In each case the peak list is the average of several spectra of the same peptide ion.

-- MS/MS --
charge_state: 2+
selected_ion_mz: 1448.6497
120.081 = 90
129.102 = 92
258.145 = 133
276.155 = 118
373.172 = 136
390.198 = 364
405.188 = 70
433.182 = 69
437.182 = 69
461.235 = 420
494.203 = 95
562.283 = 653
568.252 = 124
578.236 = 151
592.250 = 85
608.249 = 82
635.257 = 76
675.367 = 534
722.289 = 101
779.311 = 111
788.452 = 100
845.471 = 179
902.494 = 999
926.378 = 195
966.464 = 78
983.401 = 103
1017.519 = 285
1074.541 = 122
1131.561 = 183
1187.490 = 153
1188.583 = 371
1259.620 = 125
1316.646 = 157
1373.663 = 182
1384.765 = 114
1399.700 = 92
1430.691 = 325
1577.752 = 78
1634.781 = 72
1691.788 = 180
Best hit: GGFGGGYGSGFGGFGGFGGGAGGGDGGILTANEK
Confidence: 0.99
PTMs: none
Molecular formula: C127H178N36O43
Intensity explained: 90%
Protein: Keratin, type I cytoskeletal 9 (KRT9, P35527)
Protein's organism: Homo sapiens
Order taken from the database: G1-G6, Y7-F14, E33-K34
Peak assignments: 902.494 [y9], 562.283 [y5], 675.367 [y6], 461.235 [y4], 1188.583 [y13], 390.198 [y3], 1430.691 [y17], 1017.519 [y10], 926.378 [b11-H2O], 1131.561 [y12], 1373.663 [y16], 1691.788 [y20], 845.471 [y8], 1316.646 [y15], 1187.490 [b14-H2O], 578.236 [b7-H2O], 373.172 [y3-NH3], 258.145 [y2-H2O], 1259.620 [y14], 1074.541 [y11], 276.155 [y2], 779.311 [b10-H2O], 983.401 [b12-H2O], 722.289 [b9-H2O], 788.452 [y7], 129.102 [y1-H2O], 120.081 [Imm-F], 1577.752 [y18], 635.257 [b8-H2O], 1634.781 [y19], 405.188 [a6], 433.182 [b6]

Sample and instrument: Sample source (organism): Homo sapiens. The data were collected using HCD fragmentation.